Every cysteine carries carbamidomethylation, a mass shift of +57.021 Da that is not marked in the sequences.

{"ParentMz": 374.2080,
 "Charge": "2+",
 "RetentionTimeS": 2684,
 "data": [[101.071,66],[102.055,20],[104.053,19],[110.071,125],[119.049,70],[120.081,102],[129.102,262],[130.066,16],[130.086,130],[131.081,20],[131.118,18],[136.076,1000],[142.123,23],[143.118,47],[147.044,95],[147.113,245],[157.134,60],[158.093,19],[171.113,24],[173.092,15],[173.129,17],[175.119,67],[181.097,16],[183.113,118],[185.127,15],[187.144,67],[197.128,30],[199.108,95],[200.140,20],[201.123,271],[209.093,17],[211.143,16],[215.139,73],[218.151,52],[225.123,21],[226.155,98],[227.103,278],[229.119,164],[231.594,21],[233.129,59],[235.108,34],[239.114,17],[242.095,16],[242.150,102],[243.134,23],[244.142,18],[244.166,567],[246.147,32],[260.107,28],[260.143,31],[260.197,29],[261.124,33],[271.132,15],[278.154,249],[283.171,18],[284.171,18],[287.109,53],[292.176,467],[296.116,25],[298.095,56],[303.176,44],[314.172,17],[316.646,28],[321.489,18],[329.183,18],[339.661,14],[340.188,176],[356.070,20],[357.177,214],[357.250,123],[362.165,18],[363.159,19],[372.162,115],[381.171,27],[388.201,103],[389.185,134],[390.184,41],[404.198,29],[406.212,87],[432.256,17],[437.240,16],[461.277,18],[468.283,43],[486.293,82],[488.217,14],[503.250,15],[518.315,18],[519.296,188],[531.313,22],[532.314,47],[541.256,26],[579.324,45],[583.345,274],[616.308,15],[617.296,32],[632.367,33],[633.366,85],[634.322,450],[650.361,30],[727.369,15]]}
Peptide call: LGDAMLK, probability 90%
Modified residues: none; Formula: C32H58N8O10S; Theoretical neutral mass: 746.3997 Da; Cleavages seen: 5 of 6; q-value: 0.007; Protein match: F-box only protein 40 (Fbxo40, P62932); Taxon: Mus musculus; Precursor neutral mass: 746.401 Da; Order not fixed by the main ion series: D3-A4
Labelled peaks:
- 104.053: imm(M)
- 129.102: y1-H2O
- 130.086: y1-NH3
- 143.118: a2
- 147.113: y1
- 171.113: b2
- 260.197: y2
- 329.183: a4
- 357.177: b4
- 488.217: b5
- 616.308: y6-H2O
- 617.296: y6-NH3
- 634.322: y6

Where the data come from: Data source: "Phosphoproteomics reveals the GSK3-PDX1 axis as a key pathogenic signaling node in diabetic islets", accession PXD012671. Species listed for the study: Homo sapiens and Mus musculus. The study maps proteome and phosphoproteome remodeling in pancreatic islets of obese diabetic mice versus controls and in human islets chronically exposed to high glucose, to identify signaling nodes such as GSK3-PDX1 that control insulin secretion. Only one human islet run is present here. The proteins underwent trypsin digestion. Tandem mass spectra were obtained on Q Exactive by means of HCD fragmentation.